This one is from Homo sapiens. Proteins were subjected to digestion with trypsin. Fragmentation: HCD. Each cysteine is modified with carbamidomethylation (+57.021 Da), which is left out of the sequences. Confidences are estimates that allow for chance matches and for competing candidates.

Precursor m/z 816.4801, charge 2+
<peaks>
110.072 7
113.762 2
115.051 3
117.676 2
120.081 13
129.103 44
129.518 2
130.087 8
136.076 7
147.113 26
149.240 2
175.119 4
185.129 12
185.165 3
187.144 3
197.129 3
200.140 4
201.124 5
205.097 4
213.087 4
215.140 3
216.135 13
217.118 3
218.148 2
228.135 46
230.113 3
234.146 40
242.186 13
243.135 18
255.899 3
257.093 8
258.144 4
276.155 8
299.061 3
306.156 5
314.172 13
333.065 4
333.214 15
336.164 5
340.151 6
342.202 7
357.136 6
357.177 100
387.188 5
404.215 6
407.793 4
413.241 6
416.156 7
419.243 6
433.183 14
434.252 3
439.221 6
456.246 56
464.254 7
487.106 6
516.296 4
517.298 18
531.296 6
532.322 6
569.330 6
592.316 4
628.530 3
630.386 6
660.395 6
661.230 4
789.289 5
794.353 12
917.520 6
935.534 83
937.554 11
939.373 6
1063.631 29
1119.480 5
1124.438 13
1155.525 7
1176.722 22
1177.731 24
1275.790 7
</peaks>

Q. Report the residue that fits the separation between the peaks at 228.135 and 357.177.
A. The spacing comes out at 129.042. That corresponds to glutamate (E), residue mass 129.043.

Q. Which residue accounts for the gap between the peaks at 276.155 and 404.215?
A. The residue mass of glutamine (Q) is 128.059, which matches the gap of 128.060.

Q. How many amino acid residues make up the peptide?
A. Residue count: 14.

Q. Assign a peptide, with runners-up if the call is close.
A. {"[+43.0058]-ALEVIKPAHILQEK": "99%"}

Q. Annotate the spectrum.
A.
- b3, 357.18
- y8, 935.53
- b4, 456.25
- b2, 228.14
- y1-H2O, 129.10
- y9, 1063.63
- y1, 147.11
- y10 iso1, 1177.73
- y10, 1176.72
- y4, 517.30
- int LE, 243.14
- int IK, 242.19
- y1-NH3, 130.09
- y2, 276.16
- int LEV, 342.20
- Imm-H, 110.07
- y11, 1275.79
- y8-H2O, 917.52
- int PAHI, 419.24
- y5, 630.39
- b5, 569.33
- y3, 404.22
- y9++, 532.32
- int PAH, 306.16
- y3-NH3, 387.19
- y2-H2O, 258.14
- a2, 200.14
- int LE-CO, 215.14
- int KPAH, 434.25
- b1, 115.05

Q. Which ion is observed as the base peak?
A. The ion b3 accounts for m/z 357.177: the first 3 residues (ALE), charge 1+.

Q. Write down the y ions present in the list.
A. y1, y2, y3, y4, y5, y8, y9, y10 and y11.